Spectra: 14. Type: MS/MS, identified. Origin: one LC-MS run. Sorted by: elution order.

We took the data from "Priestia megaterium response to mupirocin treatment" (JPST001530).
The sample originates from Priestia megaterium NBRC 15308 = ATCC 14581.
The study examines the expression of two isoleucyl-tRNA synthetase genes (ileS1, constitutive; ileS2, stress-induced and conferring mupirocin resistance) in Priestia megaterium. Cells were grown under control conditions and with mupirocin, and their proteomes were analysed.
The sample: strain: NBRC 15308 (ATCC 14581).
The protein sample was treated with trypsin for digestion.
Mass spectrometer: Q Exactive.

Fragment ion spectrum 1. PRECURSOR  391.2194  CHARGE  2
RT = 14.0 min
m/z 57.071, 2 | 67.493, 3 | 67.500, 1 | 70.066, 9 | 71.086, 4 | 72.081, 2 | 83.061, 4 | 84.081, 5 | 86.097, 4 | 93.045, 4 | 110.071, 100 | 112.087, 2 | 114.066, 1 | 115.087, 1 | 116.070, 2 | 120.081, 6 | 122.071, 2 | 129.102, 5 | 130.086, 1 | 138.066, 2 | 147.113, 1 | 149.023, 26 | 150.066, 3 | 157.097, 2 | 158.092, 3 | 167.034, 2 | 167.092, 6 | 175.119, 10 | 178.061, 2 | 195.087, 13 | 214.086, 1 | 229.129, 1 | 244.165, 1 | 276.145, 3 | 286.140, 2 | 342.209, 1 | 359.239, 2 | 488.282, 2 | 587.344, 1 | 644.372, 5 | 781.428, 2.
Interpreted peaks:
175.12: y1 +R
359.24: y3 +IA
488.28: y4 +E
644.37: y6 +GV
195.09: b2 +HG
158.09: y1-NH3
229.13: y2-NH3
342.21: y3-NH3
276.15: b3-H2O
167.09: a2
781.43: parent
129.10: int(GV-CO)
157.10: int(GV)
286.14: int(GVE)
72.08: imm. V
86.10: imm. L/I
110.07: imm. H
112.09: imm. R-NH3
Call: HGVEIAR [high, 90%]; or HGVELAR [very low, 5%]
PTMs: none; Theoretical neutral mass: 780.4242 Da; Bond coverage: 5 of 6

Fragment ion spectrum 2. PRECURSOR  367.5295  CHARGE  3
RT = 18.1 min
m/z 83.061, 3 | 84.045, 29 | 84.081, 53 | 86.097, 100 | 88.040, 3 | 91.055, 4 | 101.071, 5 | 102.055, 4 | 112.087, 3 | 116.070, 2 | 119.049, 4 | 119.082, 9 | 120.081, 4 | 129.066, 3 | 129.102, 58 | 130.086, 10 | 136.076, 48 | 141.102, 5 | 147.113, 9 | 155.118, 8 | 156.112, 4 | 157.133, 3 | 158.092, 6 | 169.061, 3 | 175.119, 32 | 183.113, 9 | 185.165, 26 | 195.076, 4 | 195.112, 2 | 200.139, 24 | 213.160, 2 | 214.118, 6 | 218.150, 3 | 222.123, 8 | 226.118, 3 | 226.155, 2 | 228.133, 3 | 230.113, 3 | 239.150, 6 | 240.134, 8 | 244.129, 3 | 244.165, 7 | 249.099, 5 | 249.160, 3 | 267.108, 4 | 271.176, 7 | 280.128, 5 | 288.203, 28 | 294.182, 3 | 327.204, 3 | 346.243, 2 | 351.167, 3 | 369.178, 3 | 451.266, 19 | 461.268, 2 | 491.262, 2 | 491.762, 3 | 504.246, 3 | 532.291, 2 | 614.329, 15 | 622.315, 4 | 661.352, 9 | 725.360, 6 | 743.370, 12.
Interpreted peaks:
175.12: y1 +R
288.20: y2 +L
451.27: y3 +Y
614.33: y4 +Y
743.37: y5 +E
230.11: b2 +TQ
244.13: b4 2+ +KE
158.09: y1-NH3
271.18: y2-NH3
725.36: y5-H2O
491.26: y7-H2O 2+
84.05: imm. E-H2O
84.08: imm. K-NH3
86.10: imm. L/I
101.07: imm. Q
102.06: imm. E
112.09: imm. R-NH3
136.08: imm. Y
Call: TQKEYYLR [very high, 99%]
PTMs: none; Theoretical neutral mass: 1099.5662 Da; Bond coverage: 6 of 7; Species: Priestia megaterium
Probable second peptide in the scan: LVNIAEDKAK/3 at m/z 367.55, with y1 147.11, b2 213.16, y2 218.15, b3 327.20, y3 346.24, y4 461.27, y6 661.35

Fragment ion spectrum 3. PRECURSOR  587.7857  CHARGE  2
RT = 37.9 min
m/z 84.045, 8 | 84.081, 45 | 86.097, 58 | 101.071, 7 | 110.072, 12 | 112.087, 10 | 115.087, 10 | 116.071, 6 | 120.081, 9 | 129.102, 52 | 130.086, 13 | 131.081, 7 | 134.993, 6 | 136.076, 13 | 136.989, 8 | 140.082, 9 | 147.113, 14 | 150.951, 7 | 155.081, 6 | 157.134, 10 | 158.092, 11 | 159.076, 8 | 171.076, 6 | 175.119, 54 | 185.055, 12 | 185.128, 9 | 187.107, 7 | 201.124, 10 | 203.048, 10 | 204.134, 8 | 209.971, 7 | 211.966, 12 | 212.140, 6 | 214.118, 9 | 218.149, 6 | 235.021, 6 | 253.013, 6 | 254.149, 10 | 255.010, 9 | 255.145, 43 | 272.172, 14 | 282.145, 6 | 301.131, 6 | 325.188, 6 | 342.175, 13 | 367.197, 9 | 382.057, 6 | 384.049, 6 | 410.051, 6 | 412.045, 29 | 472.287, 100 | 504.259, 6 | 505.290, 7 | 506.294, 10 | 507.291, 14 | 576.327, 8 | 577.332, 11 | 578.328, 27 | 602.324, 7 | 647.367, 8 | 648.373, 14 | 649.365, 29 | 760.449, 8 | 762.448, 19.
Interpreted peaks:
147.11: y1 +K
204.13: y2 +G
367.20: y3 +Y
504.26: y4 +H
282.15: b3 +[Gln->pyro-Glu]-QAV
129.10: y1-H2O
130.09: y1-NH3
187.11: y2-NH3
84.05: a1
155.08: a2
254.15: a3
84.08: imm. K-NH3
101.07: imm. Q
110.07: imm. H
120.08: imm. F
136.08: imm. Y
Call: [Gln->pyro-Glu]-QAVNFQHYGK [high, 90%]
PTMs: cyclisation to pyroglutamate on the N-terminus; Theoretical neutral mass: 1173.5567 Da; Bond coverage: 5 of 9; Species: Priestia megaterium

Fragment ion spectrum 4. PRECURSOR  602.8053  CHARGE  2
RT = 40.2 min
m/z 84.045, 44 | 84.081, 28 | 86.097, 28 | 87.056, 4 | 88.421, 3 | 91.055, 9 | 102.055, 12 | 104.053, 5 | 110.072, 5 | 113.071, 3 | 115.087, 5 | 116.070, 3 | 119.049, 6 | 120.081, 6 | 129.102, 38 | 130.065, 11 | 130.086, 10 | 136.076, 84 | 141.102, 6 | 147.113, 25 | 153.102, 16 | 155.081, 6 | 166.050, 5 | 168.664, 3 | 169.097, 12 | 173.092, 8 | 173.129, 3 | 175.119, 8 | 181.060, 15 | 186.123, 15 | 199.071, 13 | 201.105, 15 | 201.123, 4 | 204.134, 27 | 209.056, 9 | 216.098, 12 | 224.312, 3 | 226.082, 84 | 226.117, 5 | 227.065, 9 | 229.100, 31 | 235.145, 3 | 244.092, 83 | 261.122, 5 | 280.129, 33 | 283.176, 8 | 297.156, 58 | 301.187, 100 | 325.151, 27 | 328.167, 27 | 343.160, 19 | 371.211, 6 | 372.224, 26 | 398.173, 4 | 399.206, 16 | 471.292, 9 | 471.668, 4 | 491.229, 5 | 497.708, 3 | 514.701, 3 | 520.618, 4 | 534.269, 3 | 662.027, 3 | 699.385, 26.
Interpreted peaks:
147.11: y1 +K
204.13: y2 +G
301.19: y3 +P
372.22: y4 +A
471.29: y5 +V
699.39: y7 +PM
244.09: b2 +EN
343.16: b3 +V
129.10: y1-H2O
130.09: y1-NH3
186.12: y2-H2O
283.18: y3-H2O
226.08: b2-H2O
227.07: b2-NH3
325.15: b3-H2O
102.06: a1
216.10: a2
141.10: int(AP-CO)
155.08: int(PG)
169.10: int(AP)
201.11: int(PM-CO)
226.12: int(APG)
229.10: int(PM)
261.12: int(YP)
328.17: int(PMV)
399.21: int(PMVA)
491.23: int(VYPM)
84.05: imm. E-H2O
84.08: imm. K-NH3
87.06: imm. N
104.05: imm. M
136.08: imm. Y
Call: ENVYPMVAPGK [very high, 99%]
PTMs: none; Theoretical neutral mass: 1203.5958 Da; Bond coverage: 8 of 10; Species: Priestia megaterium

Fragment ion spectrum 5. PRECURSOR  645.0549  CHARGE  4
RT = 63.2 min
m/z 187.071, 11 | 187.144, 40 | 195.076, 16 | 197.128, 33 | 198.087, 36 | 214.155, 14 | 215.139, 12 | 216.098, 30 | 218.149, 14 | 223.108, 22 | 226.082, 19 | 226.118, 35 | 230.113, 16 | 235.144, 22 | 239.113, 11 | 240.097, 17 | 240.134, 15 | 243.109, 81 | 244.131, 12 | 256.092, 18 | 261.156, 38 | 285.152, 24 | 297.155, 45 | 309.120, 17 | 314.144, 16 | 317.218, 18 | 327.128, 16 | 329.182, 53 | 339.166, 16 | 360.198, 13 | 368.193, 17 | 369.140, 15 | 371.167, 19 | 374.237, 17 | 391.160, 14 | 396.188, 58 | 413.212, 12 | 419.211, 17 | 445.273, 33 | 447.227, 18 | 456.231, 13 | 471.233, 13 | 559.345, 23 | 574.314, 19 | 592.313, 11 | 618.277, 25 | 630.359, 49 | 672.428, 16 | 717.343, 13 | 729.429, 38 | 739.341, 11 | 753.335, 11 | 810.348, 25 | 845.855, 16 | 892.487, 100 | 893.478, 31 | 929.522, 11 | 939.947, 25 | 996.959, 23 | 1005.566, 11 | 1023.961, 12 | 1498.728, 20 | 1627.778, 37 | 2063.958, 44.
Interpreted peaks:
261.16: y2 +NK
374.24: y3 +L
445.27: y4 +A
574.31: y5 +E
592.31: y10 2+
1498.73: y12 +EW
1627.78: y13 +E
996.96: y16 2+ +DSY
2063.96: y17 +A
230.11: b3 +TAG
244.13: y2-NH3
1023.96: y17-NH3 2+
327.13: b4-NH3
Call: TAGNAVADSYEEWTNRTHEALNK [high, 90%]
PTMs: none; Theoretical neutral mass: 2576.1892 Da; Bond coverage: 10 of 22; Species: Priestia megaterium

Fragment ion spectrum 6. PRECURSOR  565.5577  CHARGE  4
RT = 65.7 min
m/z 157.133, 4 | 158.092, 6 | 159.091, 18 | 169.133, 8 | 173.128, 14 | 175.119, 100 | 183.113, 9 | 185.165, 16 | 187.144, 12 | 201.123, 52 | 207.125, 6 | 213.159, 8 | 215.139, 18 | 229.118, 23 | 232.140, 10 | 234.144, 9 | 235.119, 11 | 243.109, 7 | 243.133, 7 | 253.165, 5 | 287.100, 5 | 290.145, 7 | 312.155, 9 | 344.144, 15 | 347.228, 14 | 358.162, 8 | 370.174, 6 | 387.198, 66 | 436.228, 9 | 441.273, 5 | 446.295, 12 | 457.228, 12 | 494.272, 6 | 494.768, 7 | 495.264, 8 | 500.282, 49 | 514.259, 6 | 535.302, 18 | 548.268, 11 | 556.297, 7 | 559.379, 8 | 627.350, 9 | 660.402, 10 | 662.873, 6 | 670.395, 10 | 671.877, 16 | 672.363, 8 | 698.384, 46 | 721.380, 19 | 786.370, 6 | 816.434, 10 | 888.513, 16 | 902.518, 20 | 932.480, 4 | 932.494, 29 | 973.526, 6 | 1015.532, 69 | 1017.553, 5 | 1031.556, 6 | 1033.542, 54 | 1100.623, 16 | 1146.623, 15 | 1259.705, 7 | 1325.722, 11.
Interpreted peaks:
175.12: y1 +R
290.15: y2 +D
387.20: y3 +P
500.28: y4 +I
786.37: y7 +NGD
514.26: b4
627.35: b5 +I
698.38: b6 +A
932.49: b8 +PH
1033.54: b9 +T
1146.62: b10 +L
1259.71: b11 +L
158.09: y1-NH3
370.17: y3-NH3
253.17: b2-NH3
1015.53: b9-H2O
671.88: b12-H2O 2+
672.36: b12-NH3 2+
187.14: int(TL-CO)
207.13: int(PH-CO)
215.14: int(TL)
235.12: int(PH)
243.13: int(EI)
287.10: int(NGD)
358.16: int(DEI)
Call: LRDEIAPHTLLTINGDIPDR [very high, 99%]
PTMs: none; Theoretical neutral mass: 2258.2019 Da; Bond coverage: 12 of 19; Species: Priestia megaterium
Probable second peptide in the scan: VEDDLLVLSK/2 at m/z 565.82, with b2 229.12, y2 234.14, b3 344.14, y3 347.23, y4 446.30, y5 559.38, y8 902.52, y9 1031.56

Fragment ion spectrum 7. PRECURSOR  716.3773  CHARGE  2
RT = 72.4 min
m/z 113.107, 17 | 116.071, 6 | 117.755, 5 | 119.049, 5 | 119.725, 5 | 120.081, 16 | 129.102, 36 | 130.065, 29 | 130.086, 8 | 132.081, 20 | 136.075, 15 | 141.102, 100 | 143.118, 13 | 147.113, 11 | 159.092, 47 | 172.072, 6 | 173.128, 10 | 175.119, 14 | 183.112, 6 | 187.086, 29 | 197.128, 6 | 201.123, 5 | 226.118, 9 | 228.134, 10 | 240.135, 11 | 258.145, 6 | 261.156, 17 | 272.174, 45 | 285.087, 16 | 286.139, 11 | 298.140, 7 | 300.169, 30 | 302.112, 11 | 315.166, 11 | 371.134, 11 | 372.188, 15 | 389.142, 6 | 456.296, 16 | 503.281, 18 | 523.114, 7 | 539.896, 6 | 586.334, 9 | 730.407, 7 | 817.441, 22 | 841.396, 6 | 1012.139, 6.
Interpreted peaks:
147.11: y1 +K
261.16: y2 +N
503.28: y4 +IE
730.41: y6 +VQ
817.44: y7 +S
300.17: b2 +IW
129.10: y1-H2O
130.09: y1-NH3
372.19: y3-H2O
272.17: a2
315.17: int(SVQ)
371.13: int(WDS-H2O)
389.14: int(WDS)
159.09: imm. W
Call: IWDSISVQIENK [very high, 99%]
PTMs: none; Theoretical neutral mass: 1430.7405 Da; Bond coverage: 6 of 11; Species: Priestia megaterium

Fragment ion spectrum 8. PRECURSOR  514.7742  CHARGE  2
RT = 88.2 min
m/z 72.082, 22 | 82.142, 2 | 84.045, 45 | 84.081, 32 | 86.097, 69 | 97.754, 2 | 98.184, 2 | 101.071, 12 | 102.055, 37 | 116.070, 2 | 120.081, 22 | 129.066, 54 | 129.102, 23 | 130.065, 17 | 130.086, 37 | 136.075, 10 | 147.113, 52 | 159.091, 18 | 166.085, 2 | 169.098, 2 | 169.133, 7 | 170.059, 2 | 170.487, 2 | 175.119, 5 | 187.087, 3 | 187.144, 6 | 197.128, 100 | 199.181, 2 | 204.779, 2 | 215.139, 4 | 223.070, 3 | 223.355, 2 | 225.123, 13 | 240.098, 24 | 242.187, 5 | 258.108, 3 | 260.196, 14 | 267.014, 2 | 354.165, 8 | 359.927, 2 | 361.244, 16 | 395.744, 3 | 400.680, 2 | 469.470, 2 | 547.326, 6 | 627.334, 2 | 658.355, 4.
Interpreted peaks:
147.11: y1 +K
260.20: y2 +L
361.24: y3 +T
547.33: y4 +W
225.12: b2 +[Gln->pyro-Glu]-QI
354.17: b3 +E
129.10: y1-H2O
130.09: y1-NH3
242.19: y2-H2O
658.36: y5-NH3
84.05: a1
197.13: a2
187.14: int(TL-CO)
215.14: int(TL)
240.10: int(EQ-H2O)
258.11: int(EQ)
84.08: imm. K-NH3
86.10: imm. L/I
101.07: imm. Q
102.06: imm. E
159.09: imm. W
Call: [Gln->pyro-Glu]-QIEQWTLK [very high, 99%]
PTMs: cyclisation to pyroglutamate on the N-terminus; Theoretical neutral mass: 1027.5338 Da; Bond coverage: 6 of 7; Species: Priestia megaterium

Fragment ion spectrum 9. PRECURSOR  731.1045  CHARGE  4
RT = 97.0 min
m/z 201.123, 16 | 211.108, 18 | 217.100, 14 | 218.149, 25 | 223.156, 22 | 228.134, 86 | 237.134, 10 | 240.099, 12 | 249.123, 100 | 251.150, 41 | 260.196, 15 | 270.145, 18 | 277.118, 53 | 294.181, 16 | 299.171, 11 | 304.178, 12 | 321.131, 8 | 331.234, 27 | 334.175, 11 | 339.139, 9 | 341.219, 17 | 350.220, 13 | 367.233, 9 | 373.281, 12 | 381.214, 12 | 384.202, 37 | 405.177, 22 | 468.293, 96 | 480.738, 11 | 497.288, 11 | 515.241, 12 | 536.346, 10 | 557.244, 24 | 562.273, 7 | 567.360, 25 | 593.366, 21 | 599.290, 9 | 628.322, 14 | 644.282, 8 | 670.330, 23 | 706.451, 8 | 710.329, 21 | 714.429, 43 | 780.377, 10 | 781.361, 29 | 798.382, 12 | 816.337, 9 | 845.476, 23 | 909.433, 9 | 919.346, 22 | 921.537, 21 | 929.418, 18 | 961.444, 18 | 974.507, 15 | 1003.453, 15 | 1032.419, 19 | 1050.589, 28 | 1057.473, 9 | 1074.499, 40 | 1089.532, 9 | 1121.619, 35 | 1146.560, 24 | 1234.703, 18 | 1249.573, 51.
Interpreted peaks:
218.15: y2 +AK
331.23: y3 +I
468.29: y4 +H
567.36: y5 +V
714.43: y6 +F
845.48: y7 +M
974.51: y8 +E
1089.53: y9 +D
1146.56: y10 +G
1249.57: y11 +C
277.12: b2 +FE
405.18: b3 +Q
1074.50: b9
780.38: b14 2+
201.12: y2-NH3
1057.47: b9-NH3
249.12: a2
217.10: int(LC)
223.16: int(HI-CO)
237.13: int(VH)
251.15: int(HI)
270.15: int(APT)
321.13: int(SNH-H2O)
339.14: int(SNH)
350.22: int(VHI)
384.20: int(FVH)
497.29: int(FVHI)
515.24: int(MFVH)
Call: FEQLSNHFAPTLSSLCGDEMFVHIAK [very high, 99%]
PTMs: none; Theoretical neutral mass: 2920.3888 Da; Bond coverage: 14 of 25; Species: Priestia megaterium

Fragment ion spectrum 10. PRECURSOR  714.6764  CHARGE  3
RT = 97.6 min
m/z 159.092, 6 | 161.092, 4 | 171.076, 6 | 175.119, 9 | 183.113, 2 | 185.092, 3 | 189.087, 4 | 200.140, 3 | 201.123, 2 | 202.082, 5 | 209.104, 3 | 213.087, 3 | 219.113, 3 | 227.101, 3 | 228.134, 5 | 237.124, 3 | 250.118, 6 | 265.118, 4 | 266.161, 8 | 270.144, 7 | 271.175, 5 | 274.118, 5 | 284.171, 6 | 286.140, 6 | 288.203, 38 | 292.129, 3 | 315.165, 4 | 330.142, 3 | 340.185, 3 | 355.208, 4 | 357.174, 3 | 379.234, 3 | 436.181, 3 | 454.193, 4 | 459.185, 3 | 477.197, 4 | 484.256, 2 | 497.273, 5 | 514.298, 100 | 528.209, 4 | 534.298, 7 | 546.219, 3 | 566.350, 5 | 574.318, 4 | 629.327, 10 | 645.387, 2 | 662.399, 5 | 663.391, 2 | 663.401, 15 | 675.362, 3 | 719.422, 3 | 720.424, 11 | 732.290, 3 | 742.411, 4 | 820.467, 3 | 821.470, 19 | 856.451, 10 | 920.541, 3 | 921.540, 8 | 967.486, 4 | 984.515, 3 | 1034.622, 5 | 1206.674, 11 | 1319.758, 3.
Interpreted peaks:
175.12: y1 +R
288.20: y2 +L
514.30: y4 +PE
629.33: y5 +D
315.17: y5 2+
742.41: y6 +L
856.45: y7 +N
984.52: y8 +Q
271.18: y2-NH3
497.27: y4-NH3
967.49: y8-NH3
213.09: b2-H2O
477.20: b4-H2O
161.09: int(TS-CO)
171.08: int(TS-H2O)
189.09: int(TS)
200.14: int(IN-CO)
227.10: int(PE)
228.13: int(IN)
237.12: int(TY-CO)
265.12: int(TY)
274.12: int(SW)
292.13: int(YQ)
340.19: int(PEL)
159.09: imm. W
Call: ETYTSWINYQNLDPELR [high, 90%]
PTMs: none; Theoretical neutral mass: 2141.0065 Da; Bond coverage: 7 of 16; Species: Priestia megaterium

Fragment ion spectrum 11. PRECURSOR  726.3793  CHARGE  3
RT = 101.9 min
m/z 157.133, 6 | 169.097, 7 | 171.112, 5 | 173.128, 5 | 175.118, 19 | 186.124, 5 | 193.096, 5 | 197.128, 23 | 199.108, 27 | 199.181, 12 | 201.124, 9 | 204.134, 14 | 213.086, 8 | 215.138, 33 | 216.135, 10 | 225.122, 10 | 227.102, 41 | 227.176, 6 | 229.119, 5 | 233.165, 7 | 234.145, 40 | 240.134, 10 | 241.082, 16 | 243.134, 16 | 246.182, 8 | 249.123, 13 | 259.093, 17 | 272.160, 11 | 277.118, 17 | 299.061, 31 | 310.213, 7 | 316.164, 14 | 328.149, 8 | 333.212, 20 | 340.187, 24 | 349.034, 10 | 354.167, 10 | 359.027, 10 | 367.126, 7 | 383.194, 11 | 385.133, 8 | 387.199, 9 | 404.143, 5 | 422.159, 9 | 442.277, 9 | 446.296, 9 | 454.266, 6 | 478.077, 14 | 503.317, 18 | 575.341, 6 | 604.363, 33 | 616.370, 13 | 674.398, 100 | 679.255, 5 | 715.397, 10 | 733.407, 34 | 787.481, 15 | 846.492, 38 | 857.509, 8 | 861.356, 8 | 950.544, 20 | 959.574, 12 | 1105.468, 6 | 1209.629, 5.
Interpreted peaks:
234.15: y2 +SK
333.21: y3 +V
446.30: y4 +L
503.32: y5 +G
604.36: y6 +T
733.41: y7 +E
846.49: y8 +I
959.57: y9 +L
277.12: b2 +FE
679.26: b6
1105.47: b10
216.14: y2-H2O
215.14: y4-NH3 2+
715.40: y7-H2O
861.36: b8-H2O
249.12: a2
272.16: int(TGL)
328.15: int(TPE)
340.19: int(PEL)
Call: FEDGTEVTPELLIETGLVSK [very high, 99%]
PTMs: none; Theoretical neutral mass: 2176.1151 Da; Bond coverage: 11 of 19; Species: Priestia megaterium

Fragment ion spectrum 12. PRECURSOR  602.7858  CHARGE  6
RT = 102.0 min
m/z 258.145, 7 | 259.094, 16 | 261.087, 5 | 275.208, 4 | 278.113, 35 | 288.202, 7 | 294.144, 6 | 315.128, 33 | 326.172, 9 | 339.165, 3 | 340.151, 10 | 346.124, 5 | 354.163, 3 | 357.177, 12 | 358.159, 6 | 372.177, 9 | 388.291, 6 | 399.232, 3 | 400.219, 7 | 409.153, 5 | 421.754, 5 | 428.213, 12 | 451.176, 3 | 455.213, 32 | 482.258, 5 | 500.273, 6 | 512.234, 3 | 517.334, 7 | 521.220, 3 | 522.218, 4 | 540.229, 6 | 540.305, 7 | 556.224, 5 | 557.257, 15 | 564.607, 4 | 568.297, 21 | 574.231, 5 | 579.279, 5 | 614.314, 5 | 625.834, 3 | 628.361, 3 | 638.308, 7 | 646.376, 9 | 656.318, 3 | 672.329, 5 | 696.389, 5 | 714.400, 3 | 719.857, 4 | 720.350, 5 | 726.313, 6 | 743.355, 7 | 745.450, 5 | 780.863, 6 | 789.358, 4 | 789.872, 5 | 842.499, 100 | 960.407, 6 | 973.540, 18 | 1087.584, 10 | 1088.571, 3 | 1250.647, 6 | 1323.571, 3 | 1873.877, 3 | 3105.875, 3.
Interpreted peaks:
275.21: y2 +KK
388.29: y3 +I
517.33: y4 +E
646.38: y5 +E
745.45: y6 +V
842.50: y7 +P
421.75: y7 2+
973.54: y8 +M
1087.58: y9 +N
1250.65: y10 +Y
625.83: y10 2+
719.86: y12 2+ +GM
315.13: b3 +AEN
428.21: b4 +L
557.26: b5 +E
656.32: b6 +V
743.36: b7 +S
628.36: y5-H2O
540.23: b5-NH3
638.31: b6-H2O
400.22: a4
258.15: int(EK)
259.09: int(EE)
278.11: int(YN)
326.17: int(PVE)
339.17: int(ENL-H2O)
340.15: int(EEV-H2O)
346.12: int(SEE)
354.16: int(ELE-H2O)
357.18: int(ENL)
358.16: int(EEV)
372.18: int(ELE)
409.15: int(MYN)
455.21: int(PVEE)
500.27: int(EKEL)
568.30: int(PVEEI)
696.39: int(PVEEIK)
Call: AENLEVSEEEVEKELENMAGMYNMPVEEIKK [very high, 99%]
PTMs: none; Theoretical neutral mass: 3610.6729 Da; Bond coverage: 15 of 30; Species: Priestia megaterium

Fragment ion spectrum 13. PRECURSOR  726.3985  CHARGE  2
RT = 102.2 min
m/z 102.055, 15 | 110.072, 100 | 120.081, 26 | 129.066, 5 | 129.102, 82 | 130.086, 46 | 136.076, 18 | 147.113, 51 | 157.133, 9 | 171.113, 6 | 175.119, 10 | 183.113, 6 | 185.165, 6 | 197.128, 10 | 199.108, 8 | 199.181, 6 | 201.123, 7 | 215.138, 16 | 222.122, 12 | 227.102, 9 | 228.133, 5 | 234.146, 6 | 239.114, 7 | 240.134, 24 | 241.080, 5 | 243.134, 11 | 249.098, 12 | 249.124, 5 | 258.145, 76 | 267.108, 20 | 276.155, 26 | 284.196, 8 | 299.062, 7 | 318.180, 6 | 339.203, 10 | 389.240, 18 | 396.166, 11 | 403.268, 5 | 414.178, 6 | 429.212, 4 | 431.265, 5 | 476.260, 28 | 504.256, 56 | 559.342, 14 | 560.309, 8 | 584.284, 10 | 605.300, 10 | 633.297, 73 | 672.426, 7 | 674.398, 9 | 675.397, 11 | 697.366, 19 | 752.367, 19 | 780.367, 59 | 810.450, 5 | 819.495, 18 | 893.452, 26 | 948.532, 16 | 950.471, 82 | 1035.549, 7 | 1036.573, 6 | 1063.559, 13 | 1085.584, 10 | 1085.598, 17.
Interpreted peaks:
147.11: y1 +K
276.16: y2 +E
389.24: y3 +I
559.34: y5 +GL
672.43: y6 +L
819.50: y7 +F
948.53: y8 +E
1085.60: y9 +H
504.26: b5
633.30: b6 +E
780.37: b7 +F
893.45: b8 +L
950.47: b9 +G
1063.56: b10 +L
129.10: y1-H2O
130.09: y1-NH3
258.15: y2-H2O
476.26: a5
605.30: a6
752.37: a7
171.11: int(LG)
215.14: int(IE-CO)
239.11: int(HE-CO)
243.13: int(IE)
249.10: int(HE-H2O)
267.11: int(HE)
284.20: int(LGL)
318.18: int(FLG)
396.17: int(HEF-H2O)
414.18: int(HEF)
431.27: int(FLGL)
102.06: imm. E
110.07: imm. H
120.08: imm. F
Call: [Gln->pyro-Glu]-QAAIHEFLGLIEK [very high, 99%]
PTMs: cyclisation to pyroglutamate on the N-terminus; Theoretical neutral mass: 1450.7820 Da; Bond coverage: 9 of 12; Species: Priestia megaterium

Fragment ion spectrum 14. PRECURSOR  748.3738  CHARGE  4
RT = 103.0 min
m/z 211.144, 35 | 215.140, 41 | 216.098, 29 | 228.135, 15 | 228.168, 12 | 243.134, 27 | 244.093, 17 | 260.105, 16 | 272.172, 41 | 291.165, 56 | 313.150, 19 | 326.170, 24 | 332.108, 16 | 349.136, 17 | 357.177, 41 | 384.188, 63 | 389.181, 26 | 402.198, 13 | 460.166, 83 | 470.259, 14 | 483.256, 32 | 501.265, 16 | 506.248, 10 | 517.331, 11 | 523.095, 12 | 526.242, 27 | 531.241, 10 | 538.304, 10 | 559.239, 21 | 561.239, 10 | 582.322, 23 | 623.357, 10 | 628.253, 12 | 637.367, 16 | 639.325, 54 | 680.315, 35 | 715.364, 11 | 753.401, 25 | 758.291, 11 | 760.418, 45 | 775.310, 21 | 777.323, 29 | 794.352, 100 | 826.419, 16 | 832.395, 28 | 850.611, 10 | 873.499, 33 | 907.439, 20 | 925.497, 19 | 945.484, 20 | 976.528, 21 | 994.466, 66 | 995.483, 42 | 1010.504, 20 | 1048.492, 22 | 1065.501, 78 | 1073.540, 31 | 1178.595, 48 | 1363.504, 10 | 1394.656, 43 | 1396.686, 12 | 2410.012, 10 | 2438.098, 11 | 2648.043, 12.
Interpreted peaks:
680.32: y5
794.35: y6 +N
907.44: y7 +L
994.47: y8 +S
1065.50: y9 +A
1178.60: y10 +L
1394.66: y12 +SE
402.20: b5
501.27: b6 +V
715.36: b8 +VD
925.50: b10 +PL
777.32: y6-NH3
1048.49: y9-NH3
313.15: b4-H2O
384.19: b5-H2O
483.26: b6-H2O
582.32: b7-H2O
216.10: int(SGA)
228.14: int(GAV)
326.17: int(DPL)
332.11: int(PCM)
460.17: int(PCMQ)
559.24: int(PCMQV)
Call: SVSGAVVDPLIPCMQVSELASLNNNNYR [high, 90%]
PTMs: none; Theoretical neutral mass: 2989.4637 Da; Bond coverage: 11 of 27; Species: Priestia megaterium
Probable second peptide in the scan: EILPYQHIPPKAEVMEQLINELISGK/4 at m/z 748.16, with b2 243.13, y3 291.17, y5 517.33, y7 760.42, y8 873.50